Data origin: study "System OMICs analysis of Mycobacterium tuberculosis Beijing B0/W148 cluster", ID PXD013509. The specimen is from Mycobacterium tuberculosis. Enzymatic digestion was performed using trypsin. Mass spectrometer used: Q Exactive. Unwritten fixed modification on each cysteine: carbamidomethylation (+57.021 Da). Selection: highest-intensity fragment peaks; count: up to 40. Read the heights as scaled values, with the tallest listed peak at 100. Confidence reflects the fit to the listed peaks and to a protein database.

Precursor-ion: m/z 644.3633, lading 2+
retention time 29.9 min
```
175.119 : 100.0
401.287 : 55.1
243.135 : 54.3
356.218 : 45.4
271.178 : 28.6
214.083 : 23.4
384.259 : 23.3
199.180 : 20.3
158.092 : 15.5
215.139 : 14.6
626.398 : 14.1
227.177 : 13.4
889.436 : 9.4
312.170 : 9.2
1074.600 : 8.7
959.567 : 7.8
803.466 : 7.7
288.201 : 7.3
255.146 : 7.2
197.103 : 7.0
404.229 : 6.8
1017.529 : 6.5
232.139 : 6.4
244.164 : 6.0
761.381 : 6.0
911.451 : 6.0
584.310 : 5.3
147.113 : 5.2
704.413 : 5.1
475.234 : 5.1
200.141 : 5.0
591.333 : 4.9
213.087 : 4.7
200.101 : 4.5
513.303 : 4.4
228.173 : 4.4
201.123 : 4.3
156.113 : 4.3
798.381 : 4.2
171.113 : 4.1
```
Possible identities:
1. GRDGVVIVYGPR (99%)
PTMs: none
Formula: C57H94N18O16
Error: +2.0 ppm
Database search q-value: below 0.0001
From protein: Mycocerosate synthase (mas, A0ABD4Q2W2)
Protein's organism: Mycobacterium tuberculosis
Neutral mass: 1286.712 Da
Order taken from the database: G1-R2, G4-V5, V8-P11
Ion assignments: 175.12 -> y1, 158.09 -> y1-NH3, 312.17 -> y3-NH3, 1074.60 -> y10, 959.57 -> y9, 803.47 -> y7, 255.15 -> y2-NH3, 197.10 -> b2-NH3, 584.31 -> b6, 704.41 -> y6, 475.23 -> y4-NH3, 591.33 -> y5